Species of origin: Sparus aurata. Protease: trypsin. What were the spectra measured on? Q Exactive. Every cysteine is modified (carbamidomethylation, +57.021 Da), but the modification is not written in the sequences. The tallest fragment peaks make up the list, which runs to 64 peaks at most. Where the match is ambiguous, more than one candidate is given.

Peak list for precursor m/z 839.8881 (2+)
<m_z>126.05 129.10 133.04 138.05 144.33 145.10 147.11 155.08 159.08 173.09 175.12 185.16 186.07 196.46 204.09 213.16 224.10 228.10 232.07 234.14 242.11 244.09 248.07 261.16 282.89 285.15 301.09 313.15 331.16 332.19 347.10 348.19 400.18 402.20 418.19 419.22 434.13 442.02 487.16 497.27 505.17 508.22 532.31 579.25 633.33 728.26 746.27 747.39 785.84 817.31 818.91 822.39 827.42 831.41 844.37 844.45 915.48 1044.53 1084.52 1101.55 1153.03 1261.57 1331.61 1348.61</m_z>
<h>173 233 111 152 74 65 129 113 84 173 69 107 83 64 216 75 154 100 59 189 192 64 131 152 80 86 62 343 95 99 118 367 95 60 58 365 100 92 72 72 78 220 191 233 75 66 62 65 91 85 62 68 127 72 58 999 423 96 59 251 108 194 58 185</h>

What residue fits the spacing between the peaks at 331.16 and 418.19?
The peaks are 87.03 apart, matching serine (S) with residue mass 87.03.

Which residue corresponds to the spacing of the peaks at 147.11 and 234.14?
The peaks are 87.03 apart, matching serine (S) with residue mass 87.03.

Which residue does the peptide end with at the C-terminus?
Lysine, i.e. K.

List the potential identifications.
ATSASCGEAPSQIANSK
Confidence in the match: 99%

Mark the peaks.
y8	844.45
y9	915.48
y3	348.19
y4	419.22
b4-H2O	313.15
y11	1101.55
y1-H2O	129.10
y12	1261.57
b3-H2O	242.11
y5	532.31
y2	234.14
y13	1348.61
b2	173.09
int(SC)	248.07
y1	147.11
y8-NH3	827.42
int(CGE)	347.10
b2-H2O	155.08
imm C(cam)	133.04
int(SCGE)	434.13
y10	1044.53
b5-H2O	400.18
b4	331.16
b9-H2O	817.31
int(SA)	159.08
int(PSQIA)	497.27
y7	747.39
a2	145.10
b8-H2O	746.27
y4-NH3	402.20
y11-NH3	1084.52
b5	418.19

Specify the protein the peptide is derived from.
Microtubule-associated protein futsch-like (LOC115570066, A0A671YP83), residues 98 to 114.

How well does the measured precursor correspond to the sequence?
Expected m/z 839.8887; deviation -0.7 ppm.

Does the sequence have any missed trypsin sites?
No missed cleavages.